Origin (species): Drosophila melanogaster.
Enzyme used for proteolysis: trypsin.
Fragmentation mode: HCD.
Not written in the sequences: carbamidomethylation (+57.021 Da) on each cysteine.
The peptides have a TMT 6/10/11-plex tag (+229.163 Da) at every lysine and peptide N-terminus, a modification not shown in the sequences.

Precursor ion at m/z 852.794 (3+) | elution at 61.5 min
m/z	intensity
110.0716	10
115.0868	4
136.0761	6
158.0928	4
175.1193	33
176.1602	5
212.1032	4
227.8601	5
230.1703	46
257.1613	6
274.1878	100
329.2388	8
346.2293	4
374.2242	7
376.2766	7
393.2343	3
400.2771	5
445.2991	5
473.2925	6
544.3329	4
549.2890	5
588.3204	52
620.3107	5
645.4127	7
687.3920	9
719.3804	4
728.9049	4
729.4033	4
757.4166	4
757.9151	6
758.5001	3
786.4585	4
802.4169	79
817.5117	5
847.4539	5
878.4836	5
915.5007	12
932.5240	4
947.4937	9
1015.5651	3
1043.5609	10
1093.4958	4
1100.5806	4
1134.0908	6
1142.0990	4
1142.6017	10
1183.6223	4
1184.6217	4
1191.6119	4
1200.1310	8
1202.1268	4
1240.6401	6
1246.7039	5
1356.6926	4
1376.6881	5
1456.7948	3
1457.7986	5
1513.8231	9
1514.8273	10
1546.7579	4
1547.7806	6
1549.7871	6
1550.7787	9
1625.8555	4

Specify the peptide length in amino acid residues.
The peptide has 20 residues.

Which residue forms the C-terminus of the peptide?
Arginine, R.

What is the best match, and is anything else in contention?
GSVDVDIQGPNGEIEKADVR (99%)

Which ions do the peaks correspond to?
158.0928 (y1-NH3) | 175.1193 (y1) | 212.1032 (PN internal) | 230.1703 (whole tag) | 257.1613 (y2-NH3) | 274.1878 (y2) | 346.2293 (a2) | 374.2242 (b2) | 445.2991 (a3) | 473.2925 (b3) | 544.3329 (KAD internal) | 588.3204 (b4) | 687.3920 (b5) | 728.9049 (y11++) | 729.4033 (y11++ 13C) | 757.4166 (y12++) | 757.9151 (y12++ 13C) | 802.4169 (b6) | 817.5117 (y5) | 915.5007 (b7) | 1015.5651 (a8) | 1043.5609 (b8) | 1100.5806 (b9) | 1142.0990 (b18++) | 1142.6017 (b18++ 13C) | 1456.7948 (y11) | 1457.7986 (y11 13C) | 1513.8231 (y12) | 1514.8273 (y12 13C)

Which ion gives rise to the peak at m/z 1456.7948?
m/z 1456.7948 is labelled y11, which refers to the last 11 residues (PNGEIEKADVR), charge 1+.

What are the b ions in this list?
b2, b3, b4, b5, b6, b7, b8, b9 and b18.